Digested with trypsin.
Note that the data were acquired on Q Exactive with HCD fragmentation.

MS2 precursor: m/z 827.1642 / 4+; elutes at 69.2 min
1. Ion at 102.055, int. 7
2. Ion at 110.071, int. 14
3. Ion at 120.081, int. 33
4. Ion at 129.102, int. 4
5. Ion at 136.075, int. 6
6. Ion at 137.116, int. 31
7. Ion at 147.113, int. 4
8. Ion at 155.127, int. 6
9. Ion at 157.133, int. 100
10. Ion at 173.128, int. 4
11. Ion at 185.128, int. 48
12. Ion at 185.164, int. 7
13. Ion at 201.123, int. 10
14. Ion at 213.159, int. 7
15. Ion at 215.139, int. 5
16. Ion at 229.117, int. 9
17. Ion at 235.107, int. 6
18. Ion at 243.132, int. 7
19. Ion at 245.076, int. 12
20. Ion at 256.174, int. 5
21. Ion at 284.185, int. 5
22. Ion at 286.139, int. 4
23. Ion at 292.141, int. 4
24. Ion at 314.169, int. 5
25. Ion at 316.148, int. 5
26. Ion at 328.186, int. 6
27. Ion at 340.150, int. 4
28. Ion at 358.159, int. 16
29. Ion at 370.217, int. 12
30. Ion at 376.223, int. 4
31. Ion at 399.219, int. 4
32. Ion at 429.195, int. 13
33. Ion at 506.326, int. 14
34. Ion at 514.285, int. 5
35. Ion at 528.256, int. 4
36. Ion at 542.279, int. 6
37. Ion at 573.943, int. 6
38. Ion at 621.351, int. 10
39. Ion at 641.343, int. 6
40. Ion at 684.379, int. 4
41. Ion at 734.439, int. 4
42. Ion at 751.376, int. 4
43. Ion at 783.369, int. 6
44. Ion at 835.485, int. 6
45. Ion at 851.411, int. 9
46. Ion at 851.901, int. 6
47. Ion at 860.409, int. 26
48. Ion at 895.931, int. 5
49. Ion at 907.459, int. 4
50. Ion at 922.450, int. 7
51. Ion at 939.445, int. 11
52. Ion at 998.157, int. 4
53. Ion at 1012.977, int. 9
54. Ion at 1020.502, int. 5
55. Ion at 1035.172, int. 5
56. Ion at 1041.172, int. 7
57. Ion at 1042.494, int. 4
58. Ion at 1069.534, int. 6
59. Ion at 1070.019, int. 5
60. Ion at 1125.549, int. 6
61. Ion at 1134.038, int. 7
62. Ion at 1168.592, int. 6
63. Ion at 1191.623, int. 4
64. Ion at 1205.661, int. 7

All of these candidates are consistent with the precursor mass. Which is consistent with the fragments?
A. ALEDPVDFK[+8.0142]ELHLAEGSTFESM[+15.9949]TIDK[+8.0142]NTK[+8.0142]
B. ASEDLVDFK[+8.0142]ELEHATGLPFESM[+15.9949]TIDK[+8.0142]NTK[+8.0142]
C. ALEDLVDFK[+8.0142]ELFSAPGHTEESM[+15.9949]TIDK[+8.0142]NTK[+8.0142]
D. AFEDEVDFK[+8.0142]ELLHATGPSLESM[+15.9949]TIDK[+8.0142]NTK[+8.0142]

C fits best. Number of matched b and y ions: 16 for A, 8 for B, 22 for C and 8 for D.

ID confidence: 0.95
Ion assignments:
157.13: a2
185.13: b2
120.08: imm(F)
137.12: y1-H2O
860.41: y15++
358.16: int LED
110.07: imm(H)
506.33: y4
429.20: b4
245.08: int ED
370.22: y3
939.45: y17++
201.12: int DL-CO
621.35: y5
1012.98: y18++
229.12: int DL
851.41: y15-H2O++
1041.17: y27+++
185.16: int LV-CO
243.13: int LE
1134.04: y20++
213.16: int LV
102.06: imm(E)
235.11: int FS
641.34: b6
573.94: y15+++
783.37: y13++
328.19: int DLV
155.13: y1
851.90: y15-NH3++
542.28: b5
1168.59: b10
835.49: y7
314.17: b3
284.19: int FK[+8.0142]
514.29: a5
895.93: y16++
256.17: y2
215.14: int TI
751.38: y13-CH4SO++
340.15: int LED-H2O
734.44: y6
528.26: int DFK[+8.0142]E
998.16: y26+++
292.14: int PGH